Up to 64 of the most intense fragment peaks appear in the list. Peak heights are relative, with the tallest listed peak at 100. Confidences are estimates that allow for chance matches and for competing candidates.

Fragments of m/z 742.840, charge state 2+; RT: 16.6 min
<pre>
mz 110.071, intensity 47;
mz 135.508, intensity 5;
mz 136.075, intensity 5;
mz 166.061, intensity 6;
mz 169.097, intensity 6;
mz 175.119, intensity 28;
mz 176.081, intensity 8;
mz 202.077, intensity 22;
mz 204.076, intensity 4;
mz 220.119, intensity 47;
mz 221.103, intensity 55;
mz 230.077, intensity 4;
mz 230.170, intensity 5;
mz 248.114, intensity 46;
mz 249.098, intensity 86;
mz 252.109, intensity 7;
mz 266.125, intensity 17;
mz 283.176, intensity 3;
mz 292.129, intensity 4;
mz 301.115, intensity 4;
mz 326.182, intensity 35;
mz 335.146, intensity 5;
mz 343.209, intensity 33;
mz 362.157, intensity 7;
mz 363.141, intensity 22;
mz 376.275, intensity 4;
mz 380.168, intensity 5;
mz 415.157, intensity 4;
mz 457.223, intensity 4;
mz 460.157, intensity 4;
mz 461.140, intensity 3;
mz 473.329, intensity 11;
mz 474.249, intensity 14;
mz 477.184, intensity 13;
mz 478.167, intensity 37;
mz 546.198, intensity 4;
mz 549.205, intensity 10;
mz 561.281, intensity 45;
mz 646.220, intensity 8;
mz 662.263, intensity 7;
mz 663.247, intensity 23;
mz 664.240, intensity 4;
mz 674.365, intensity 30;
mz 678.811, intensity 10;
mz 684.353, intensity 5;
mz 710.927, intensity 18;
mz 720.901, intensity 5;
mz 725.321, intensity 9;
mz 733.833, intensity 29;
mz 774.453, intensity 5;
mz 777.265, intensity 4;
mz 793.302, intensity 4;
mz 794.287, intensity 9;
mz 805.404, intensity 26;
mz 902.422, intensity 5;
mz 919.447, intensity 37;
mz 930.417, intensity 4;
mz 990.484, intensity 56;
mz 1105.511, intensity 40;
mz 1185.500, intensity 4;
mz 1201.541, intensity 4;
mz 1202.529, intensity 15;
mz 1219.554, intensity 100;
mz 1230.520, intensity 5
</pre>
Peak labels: 110.071 is H immonium; 169.097 is int(PA); 175.119 is y1; 230.077 is int(ND); 248.114 is b2-H2O; 249.098 is b2-NH3; 252.109 is int(HN); 266.125 is b2; 301.115 is int(NDA); 326.182 is y3-NH3; 343.209 is y3; 362.157 is b3-H2O; 363.141 is b3-NH3; 380.168 is b3; 415.157 is int(NDAN); 457.223 is y4-NH3; 474.249 is y4; 477.184 is b4-H2O; 478.167 is b4-NH3; 549.205 is b5-NH3; 561.281 is y5; 662.263 is b6-H2O; 663.247 is b6-NH3; 674.365 is y6; 678.811 is y12(2+); 733.833 is parent-H2O(2+); 793.302 is b7-H2O; 794.287 is b7-NH3; 805.404 is y7; 902.422 is y8-NH3; 919.447 is y8; 990.484 is y9; 1105.511 is y10; 1201.541 is y11-H2O; 1202.529 is y11-NH3; 1219.554 is y11
First choice: QHNDANMISMPAR
Confidence in the match: 99%
PTMs: none
Elemental formula: C59H97N21O20S2
Share of listed intensity explained: 77%
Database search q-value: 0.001
Order taken from the database: P11-A12

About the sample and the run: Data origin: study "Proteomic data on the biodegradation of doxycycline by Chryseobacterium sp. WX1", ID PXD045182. The sample was taken from Chryseobacterium sp. P567. Sample conditions: strain: WX1; material: cells; time: 24 h; medium: doxycycline degradation medium. Digestion protease: trypsin. Acquired on Orbitrap Exploris 480 with HCD.